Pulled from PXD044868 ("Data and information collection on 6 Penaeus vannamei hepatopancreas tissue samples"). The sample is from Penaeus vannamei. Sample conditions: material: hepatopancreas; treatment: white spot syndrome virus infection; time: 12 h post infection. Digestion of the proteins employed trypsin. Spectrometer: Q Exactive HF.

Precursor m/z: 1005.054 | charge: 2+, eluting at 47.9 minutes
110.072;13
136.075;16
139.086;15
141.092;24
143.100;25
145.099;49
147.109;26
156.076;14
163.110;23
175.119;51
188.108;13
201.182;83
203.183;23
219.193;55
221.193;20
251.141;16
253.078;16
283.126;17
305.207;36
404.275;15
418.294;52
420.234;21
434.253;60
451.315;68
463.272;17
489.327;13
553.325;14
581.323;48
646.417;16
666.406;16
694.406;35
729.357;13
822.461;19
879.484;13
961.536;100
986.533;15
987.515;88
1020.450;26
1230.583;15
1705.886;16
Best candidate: [iTRAQ8plex]-EFIQGMSQFSVK[iTRAQ8plex] - high, 99%
Modified residues: an iTRAQ 8-plex tag on the N-terminus and an iTRAQ 8-plex tag on K12
Elemental formula: C77[13C]14H145N21[15N]2O25S
Theoretical neutral mass: 2008.0913 Da
Bond coverage: 6 of 11
Protein match: Calcineurin subunit B (C7M84_003325, A0A3R7QTN8)
Position in protein: 66-77
Neutral mass: 2008.093 Da
Residues the ladder does not order: M6-V11
Ion assignments: 451.315 y1 | 434.253 b1 | 581.323 b2 | 694.406 b3 | 822.461 b4 | 879.484 b5 | 553.325 a2 | 666.406 a3